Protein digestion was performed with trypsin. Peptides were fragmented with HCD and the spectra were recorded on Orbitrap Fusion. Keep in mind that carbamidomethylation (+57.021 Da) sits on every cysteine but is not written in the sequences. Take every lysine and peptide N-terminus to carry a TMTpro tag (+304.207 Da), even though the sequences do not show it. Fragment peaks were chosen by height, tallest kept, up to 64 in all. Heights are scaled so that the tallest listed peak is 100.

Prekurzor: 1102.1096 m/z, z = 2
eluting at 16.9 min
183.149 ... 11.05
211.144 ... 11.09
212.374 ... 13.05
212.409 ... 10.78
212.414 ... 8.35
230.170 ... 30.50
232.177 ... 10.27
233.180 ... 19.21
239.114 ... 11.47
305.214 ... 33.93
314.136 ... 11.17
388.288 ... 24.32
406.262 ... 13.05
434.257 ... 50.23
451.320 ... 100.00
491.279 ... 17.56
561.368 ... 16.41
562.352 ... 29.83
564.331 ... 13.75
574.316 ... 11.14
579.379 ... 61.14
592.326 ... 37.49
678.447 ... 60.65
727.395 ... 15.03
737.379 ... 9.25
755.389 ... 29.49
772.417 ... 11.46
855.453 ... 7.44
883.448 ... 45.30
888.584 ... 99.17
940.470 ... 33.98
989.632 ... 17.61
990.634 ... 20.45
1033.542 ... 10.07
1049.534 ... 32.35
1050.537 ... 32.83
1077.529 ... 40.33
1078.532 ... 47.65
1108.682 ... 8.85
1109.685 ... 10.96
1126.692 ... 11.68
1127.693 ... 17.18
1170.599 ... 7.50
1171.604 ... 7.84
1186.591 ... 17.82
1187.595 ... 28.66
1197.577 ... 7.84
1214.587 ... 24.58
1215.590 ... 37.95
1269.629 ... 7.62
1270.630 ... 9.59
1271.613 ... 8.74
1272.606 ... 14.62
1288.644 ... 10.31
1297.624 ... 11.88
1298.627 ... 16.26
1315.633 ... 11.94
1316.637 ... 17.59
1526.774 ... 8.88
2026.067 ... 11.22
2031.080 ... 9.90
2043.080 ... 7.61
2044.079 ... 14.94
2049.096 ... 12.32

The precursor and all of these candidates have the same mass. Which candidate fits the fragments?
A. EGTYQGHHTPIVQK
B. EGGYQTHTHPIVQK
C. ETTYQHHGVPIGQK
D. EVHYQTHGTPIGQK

A (EGTYQGHHTPIVQK). Ion matches (b and y): 15 for A, 10 for B, 3 for C and 3 for D.

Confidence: 99%
Fragment annotation:
  451.320 y1
  579.379 y2
  678.447 y3
  888.584 y5
  989.632 y6
  1126.692 y7
  434.257 b1
  491.279 b2
  592.326 b3
  755.389 b4
  883.448 b5
  940.470 b6
  1077.529 b7
  1214.587 b8
  1315.633 b9
  561.368 y2-H2O
  562.352 y2-NH3
  1108.682 y7-H2O
  574.316 b3-H2O
  737.379 b4-H2O
  1297.624 b9-H2O
  406.262 a1
  564.331 a3
  727.395 a4
  855.453 a5
  1049.534 a7
  1186.591 a8
  183.149 internal PI-CO
  211.144 internal PI
  239.114 internal HT
  305.214 intact tag
  990.634 y6 isotope
  1050.537 a7 isotope
  1078.532 b7 isotope
  1109.685 y7-H2O isotope
  1298.627 b9-H2O isotope
  1316.637 b9 isotope